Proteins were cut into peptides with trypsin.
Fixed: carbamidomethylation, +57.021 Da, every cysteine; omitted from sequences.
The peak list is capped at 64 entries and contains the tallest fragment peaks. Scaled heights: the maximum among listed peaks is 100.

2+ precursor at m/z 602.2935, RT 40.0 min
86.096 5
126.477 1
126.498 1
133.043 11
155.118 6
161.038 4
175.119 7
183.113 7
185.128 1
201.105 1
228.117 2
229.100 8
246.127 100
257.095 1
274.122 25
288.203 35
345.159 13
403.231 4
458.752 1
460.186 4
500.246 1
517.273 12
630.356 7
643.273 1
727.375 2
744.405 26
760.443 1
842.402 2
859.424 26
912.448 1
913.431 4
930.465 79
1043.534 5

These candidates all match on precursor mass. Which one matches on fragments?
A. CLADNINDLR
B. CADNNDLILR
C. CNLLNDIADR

A = CLADNINDLR.

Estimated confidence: high
Ions assigned:
a2 246.127
y8 930.465
y2 288.203
y6 744.405
y7 859.424
b2 274.122
b3 345.159
y4 517.273
a1 133.043
y1 175.119
y5 630.356
imm(L/I) 86.096
y3 403.231
y8-NH3 913.431
b4 460.186
y7-NH3 842.402
y6-NH3 727.375
y8-H2O 912.448
y4-NH3 500.246
int(LA) 185.128